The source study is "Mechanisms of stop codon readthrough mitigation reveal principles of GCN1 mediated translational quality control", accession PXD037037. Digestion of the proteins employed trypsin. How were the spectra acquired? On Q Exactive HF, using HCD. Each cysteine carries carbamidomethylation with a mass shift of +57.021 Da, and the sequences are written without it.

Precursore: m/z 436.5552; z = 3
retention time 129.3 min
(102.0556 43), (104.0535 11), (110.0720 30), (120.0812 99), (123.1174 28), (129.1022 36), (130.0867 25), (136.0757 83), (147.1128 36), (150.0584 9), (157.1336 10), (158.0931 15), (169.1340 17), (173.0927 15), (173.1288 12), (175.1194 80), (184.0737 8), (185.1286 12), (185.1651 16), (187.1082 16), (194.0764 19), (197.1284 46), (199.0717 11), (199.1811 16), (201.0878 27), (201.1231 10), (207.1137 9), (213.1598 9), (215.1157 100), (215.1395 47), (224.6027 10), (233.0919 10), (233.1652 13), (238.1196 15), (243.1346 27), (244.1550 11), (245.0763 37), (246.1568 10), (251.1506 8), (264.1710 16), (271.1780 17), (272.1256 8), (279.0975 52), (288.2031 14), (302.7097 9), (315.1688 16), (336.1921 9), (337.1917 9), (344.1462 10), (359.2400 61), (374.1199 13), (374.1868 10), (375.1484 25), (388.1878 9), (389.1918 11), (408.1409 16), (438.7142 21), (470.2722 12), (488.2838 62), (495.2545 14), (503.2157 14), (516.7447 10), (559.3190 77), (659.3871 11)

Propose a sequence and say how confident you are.
ELYDEVAEALR (confidence 0.99)

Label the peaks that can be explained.
* 136.0757 = imm. Y
* 175.1194 = y1
* 559.3190 = y5
* 488.2838 = y4
* 359.2400 = y3
* 215.1395 = a2
* 102.0556 = a1
* 243.1346 = b2
* 271.1780 = y2-NH3
* 408.1409 = YDE internal
* 158.0931 = y1-NH3
* 288.2031 = y2
* 503.2157 = b4-H2O
* 470.2722 = y4-H2O
* 344.1462 = DEV internal
* 388.1878 = b3-H2O
* 272.1256 = AEA internal

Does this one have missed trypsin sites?
Missed cleavages: none.

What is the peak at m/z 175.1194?
For m/z 175.1194, the assignment is y1: the last residue (R), charge 1+.